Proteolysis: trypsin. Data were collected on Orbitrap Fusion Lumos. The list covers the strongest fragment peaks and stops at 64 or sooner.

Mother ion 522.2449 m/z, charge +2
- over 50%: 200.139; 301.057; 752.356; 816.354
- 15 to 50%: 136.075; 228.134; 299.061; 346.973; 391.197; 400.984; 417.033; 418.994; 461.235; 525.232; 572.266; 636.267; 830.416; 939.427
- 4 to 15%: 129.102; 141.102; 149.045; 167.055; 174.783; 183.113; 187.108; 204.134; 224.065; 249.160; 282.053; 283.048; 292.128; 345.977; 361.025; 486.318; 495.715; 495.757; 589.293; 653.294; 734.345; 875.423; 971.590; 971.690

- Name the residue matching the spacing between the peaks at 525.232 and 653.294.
  The gap equals 128.062 and corresponds to glutamine (Q), which has a residue mass of 128.059.

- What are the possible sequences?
  NLYQSSM(ox)GK
Confidence: 0.99

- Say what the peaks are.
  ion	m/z
y1-H2O+	129.102
immonium Y	136.075
y2-NH3+	187.108
a2+	200.139
y2+	204.134
b2+	228.134
int(YQ)	292.128
b3+	391.197
y5-CH4SO+	461.235
y5+	525.232
y6-CH4SO+	589.293
y6-NH3+	636.267
y6+	653.294
y7-CH4SO+	752.356
y7+	816.354

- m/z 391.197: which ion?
  It is b3+ at m/z 391.197: the first 3 residues (NLY), charge 1+.

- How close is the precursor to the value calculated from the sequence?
  The error is -0.1 ppm, given a calculated m/z of 522.2449.

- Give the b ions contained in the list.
  b2 and b3.